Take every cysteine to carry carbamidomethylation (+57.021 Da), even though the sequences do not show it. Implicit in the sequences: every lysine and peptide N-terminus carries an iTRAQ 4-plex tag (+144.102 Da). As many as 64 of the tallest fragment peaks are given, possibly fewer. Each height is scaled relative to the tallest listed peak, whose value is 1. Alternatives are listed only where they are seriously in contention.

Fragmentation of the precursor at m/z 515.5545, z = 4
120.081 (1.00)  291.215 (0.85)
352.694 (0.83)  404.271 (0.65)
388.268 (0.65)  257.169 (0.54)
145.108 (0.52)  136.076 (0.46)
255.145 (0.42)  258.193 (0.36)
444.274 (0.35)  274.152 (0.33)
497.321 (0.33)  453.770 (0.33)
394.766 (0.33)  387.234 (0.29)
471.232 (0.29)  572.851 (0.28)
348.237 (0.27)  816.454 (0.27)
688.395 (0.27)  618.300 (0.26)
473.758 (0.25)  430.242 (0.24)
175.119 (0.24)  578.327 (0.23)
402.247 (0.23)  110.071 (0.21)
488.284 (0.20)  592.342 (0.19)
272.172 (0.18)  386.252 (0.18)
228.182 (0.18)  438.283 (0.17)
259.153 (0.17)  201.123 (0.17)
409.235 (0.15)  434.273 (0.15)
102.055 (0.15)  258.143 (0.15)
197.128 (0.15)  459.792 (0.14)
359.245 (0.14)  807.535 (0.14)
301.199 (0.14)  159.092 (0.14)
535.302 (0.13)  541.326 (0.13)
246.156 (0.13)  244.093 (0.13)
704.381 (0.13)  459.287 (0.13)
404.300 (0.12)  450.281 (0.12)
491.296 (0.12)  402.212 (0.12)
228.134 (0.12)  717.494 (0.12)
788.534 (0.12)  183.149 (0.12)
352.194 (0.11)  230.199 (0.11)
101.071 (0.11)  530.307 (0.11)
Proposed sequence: LWPFQVINEAGKPK
Match confidence: very high, 99%
PTMs: only the fixed ones
Chemical formula: C90[13C]9H155N22[15N]3O22
Bonds covered: 11 of 13
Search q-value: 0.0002
Neutral mass: 2058.189 Da
Order not fixed by the main ion series: I7-N8, G11-K12
Marked peaks:
101.071  imm(Q)
102.055  imm(E)
120.081  imm(F)
145.108  whole tag
159.092  imm(W)
230.199  a1
258.193  b1
291.215  y1
359.245  y4^2+
386.252  y5-NH3^2+
388.268  y2
394.766  y5^2+
444.274  b2
450.281  y6-H2O^2+
459.287  y6^2+
459.792  y6^2+ iso1
488.284  internal-FQVI
530.307  internal-EAGK
541.326  b3
572.851  y8^2+
688.395  b4
717.494  y4
816.454  b5

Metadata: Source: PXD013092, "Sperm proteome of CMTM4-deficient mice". Sample species: Mus musculus. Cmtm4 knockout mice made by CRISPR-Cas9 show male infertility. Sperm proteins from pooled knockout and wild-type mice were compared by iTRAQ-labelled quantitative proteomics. Conditions of this sample: material: sperm; itraq mix: Cmtm4 knockout and wild type. Digested with trypsin. Which instrument? Q Exactive.